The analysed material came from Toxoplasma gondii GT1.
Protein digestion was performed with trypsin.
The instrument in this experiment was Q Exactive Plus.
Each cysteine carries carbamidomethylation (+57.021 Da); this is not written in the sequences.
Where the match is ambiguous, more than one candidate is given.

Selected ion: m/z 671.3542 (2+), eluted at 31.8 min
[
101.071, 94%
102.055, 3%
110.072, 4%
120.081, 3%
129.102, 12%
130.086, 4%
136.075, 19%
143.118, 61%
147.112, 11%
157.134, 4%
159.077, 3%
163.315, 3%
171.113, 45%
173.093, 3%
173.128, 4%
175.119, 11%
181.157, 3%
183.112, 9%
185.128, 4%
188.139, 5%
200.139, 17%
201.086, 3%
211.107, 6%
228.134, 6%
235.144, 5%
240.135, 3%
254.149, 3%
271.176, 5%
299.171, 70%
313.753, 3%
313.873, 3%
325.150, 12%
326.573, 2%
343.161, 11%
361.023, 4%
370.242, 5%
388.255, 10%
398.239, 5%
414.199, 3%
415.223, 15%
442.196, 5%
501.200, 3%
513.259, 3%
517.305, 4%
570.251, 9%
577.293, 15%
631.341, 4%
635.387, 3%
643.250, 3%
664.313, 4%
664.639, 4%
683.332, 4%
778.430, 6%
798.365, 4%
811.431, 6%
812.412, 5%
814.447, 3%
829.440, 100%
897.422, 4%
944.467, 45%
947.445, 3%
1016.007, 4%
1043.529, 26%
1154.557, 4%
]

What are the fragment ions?
147.112 y1 +K | 388.255 y3 +QL | 631.341 y5 +NE | 829.440 y7 +PT | 415.223 y7^2 | 944.467 y8 +D | 1043.529 y9 +V | 171.113 b2 +GL | 299.171 b3 +Q | 398.239 b4 +V | 129.102 y1-H2O | 130.086 y1-NH3 | 370.242 y3-H2O | 811.431 y7-H2O | 812.412 y7-NH3 | 1154.557 y10-NH3 | 577.293 y10-H2O^2 | 143.118 a2 | 271.176 a3 | 200.139 internal-QV-CO | 228.134 internal-QV | 343.161 internal-QVD | 442.196 internal-PTNE | 570.251 internal-PTNEQ | 683.332 internal-PTNEQL | 101.071 imm. Q | 102.055 imm. E

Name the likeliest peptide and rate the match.
GLQVDPTNEQLK
Chance of being right: 0.99
Other contenders: none close